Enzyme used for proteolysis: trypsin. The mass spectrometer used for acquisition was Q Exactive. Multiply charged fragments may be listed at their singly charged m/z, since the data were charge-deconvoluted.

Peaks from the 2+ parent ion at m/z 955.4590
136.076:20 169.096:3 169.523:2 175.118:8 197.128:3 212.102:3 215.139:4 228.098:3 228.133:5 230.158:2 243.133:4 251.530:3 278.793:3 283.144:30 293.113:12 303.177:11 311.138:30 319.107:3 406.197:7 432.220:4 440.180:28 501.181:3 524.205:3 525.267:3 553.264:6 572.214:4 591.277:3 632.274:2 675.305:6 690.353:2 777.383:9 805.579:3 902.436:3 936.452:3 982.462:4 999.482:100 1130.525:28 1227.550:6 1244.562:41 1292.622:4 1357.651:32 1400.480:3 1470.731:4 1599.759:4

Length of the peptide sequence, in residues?
Residue count: 15.

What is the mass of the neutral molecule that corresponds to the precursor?
Neutral mass: 1908.903 Da; formula: (m/z − 1.00728) × 2.

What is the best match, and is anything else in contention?
FYEILNMPNLNEEQR 0.99

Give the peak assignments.
  136.08 imm. Y
  175.12 y(1)
  212.10 int PN
  215.14 int EI-28
  228.13 int LN
  243.13 int EI
  283.14 a(2)
  293.11 int YE
  303.18 y(2)
  311.14 b(2)
  406.20 int YEI
  432.22 y(3)
  440.18 b(3)
  525.27 a(4)
  553.26 b(4)
  675.31 y(5)
  902.44 y(7)
  982.46 y(8)-17
  999.48 y(8)
  1130.53 y(9)
  1227.55 y(10)-17
  1244.56 y(10)
  1357.65 y(11)
  1470.73 y(12)

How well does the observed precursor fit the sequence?
By calculation the m/z is 955.4593, which means an error of -0.3 ppm.